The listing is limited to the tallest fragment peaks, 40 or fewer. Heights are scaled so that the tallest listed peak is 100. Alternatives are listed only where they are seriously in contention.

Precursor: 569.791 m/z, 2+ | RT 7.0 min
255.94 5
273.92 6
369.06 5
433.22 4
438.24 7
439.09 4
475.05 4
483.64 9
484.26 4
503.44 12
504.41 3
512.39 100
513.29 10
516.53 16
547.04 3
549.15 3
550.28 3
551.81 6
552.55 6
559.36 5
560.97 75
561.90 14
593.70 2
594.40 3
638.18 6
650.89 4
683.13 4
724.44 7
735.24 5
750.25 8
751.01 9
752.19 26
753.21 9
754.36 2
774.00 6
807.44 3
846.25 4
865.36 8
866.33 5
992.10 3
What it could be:
1) DGTINAEYKK (0.99)
PTMs: none | Elemental formula: C49H79N13O18 | Calculated monoisotopic mass: 1137.5666 Da | Intensity explained: 67% | Bonds covered: 6 of 9 | Measured neutral mass: 1137.567 Da
Fragment annotation: 512.39 -> y9 2+, 560.97 -> precursor-H2O 2+, 752.19 -> y6, 483.64 -> y8 2+, 753.21 -> y6 M+1, 865.36 -> y7, 438.24 -> y3, 638.18 -> y5, 273.92 -> b3, 735.24 -> y6-NH3, 866.33 -> y7 M+1, 255.94 -> b3-H2O, 369.06 -> b4-H2O, 683.13 -> b7-H2O, 846.25 -> b8-H2O, 433.22 -> y7 2+, 549.15 -> y4-H2O

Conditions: Microbial isolates from water of two industrial radionuclide storage pools were cultured and identified by tandem mass spectrometry proteotyping (phylopeptidomics). Each isolate proteome was analysed to determine its taxonomy, with no experimental comparison between conditions. Digestion enzyme: trypsin. Instrument = LTQ Orbitrap. MS2 resolution: low (0.5 m/z tolerance).